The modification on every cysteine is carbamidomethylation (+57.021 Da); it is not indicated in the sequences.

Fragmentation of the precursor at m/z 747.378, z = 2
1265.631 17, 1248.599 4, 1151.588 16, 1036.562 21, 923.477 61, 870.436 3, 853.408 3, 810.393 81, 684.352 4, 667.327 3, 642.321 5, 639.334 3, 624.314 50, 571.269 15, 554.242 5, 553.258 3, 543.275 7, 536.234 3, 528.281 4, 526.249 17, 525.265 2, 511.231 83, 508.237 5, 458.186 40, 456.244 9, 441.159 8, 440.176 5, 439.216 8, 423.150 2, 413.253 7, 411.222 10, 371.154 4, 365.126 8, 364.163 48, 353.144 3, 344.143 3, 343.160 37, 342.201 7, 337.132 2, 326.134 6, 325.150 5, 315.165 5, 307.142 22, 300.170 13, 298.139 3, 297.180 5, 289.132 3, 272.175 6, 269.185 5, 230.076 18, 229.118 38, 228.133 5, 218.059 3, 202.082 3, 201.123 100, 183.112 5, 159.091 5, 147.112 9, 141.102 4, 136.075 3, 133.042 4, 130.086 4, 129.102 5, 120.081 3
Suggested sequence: DLNDLLWIFGCK
Match confidence: confident, 99%
PTMs: only the fixed ones
Formula: C69H104N16O19S
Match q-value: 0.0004
Precursor neutral mass: 1492.741 Da
Cleavage: one end was not made by the enzyme
Order not shown by the fragments: D1-L2
Fragment ions:
147.112  y1
307.142  y2
364.163  y3
511.231  y4
624.314  y5
810.393  y6
923.477  y7
1036.562  y8
1151.588  y9
1265.631  y10
229.118  b2
343.160  b3
458.186  b4
571.269  b5
684.352  b6
870.436  b7
129.102  y1-H2O
130.086  y1-NH3
289.132  y2-H2O
1248.599  y10-NH3
325.150  b3-H2O
326.134  b3-NH3
440.176  b4-H2O
441.159  b4-NH3
553.258  b5-H2O
554.242  b5-NH3
667.327  b6-NH3
853.408  b7-NH3
201.123  a2
315.165  a3
543.275  a5
202.082  internal-ND-CO
218.059  internal-GC
228.133  internal-LN
230.076  internal-ND
272.175  internal-LW-CO
300.170  internal-LW
342.201  internal-DLL
365.126  internal-FGC
413.253  internal-LLW
456.244  internal-LNDL
528.281  internal-DLLW
120.081  Imm-F
133.042  Imm-C(cam)
159.091  Imm-W

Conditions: This one is from Actinia fragacea. The protein sample was treated with trypsin for digestion. Acquired on Q Exactive HF.